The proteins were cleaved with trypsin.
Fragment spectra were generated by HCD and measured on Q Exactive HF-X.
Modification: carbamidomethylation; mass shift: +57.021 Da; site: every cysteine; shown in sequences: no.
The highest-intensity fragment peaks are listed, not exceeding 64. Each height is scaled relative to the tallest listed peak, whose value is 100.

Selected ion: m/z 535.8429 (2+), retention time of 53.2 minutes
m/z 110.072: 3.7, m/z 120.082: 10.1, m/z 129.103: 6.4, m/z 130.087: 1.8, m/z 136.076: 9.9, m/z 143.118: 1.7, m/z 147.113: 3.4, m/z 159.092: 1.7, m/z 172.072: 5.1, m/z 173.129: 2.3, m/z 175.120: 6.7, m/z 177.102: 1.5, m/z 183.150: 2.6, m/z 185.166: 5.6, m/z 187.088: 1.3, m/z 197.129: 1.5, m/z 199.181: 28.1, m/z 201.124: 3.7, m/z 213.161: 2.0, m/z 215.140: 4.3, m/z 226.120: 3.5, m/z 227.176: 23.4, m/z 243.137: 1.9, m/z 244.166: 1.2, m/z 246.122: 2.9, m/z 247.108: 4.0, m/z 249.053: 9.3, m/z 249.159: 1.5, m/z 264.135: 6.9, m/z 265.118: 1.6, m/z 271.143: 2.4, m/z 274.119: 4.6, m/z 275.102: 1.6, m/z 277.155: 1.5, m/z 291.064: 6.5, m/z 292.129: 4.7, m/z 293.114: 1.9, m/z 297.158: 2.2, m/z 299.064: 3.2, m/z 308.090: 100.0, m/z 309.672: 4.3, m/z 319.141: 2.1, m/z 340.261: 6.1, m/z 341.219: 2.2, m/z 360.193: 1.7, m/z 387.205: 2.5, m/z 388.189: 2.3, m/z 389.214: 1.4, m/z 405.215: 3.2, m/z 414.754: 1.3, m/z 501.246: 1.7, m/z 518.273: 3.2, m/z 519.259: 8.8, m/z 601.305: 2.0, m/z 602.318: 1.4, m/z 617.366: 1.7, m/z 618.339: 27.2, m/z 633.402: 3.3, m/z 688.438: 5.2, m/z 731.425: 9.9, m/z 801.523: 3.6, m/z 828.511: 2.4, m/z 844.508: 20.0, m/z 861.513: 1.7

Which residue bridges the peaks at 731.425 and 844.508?
Between the peaks lies a gap of 113.083, matching leucine or isoleucine (L/I), for which the residue mass is 113.084.

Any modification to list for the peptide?
The answer is no.

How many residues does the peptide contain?
The peptide has 9 residues.

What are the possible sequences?
1. LIILPQAFR	0.95

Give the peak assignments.
- Imm-F, 120.08
- y1, 175.12
- a2, 199.18
- b2, 227.18
- int(PQA), 297.16
- y5^2, 309.67
- b3, 340.26
- y5, 618.34
- y6, 731.43
- y7, 844.51

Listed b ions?
b2 and b3.

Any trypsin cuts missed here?
Missed sites: 0.

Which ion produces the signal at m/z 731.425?
That peak, m/z 731.425, is y6: the last 6 residues (LPQAFR), charge 1+.

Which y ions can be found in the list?
y1, y5, y6 and y7.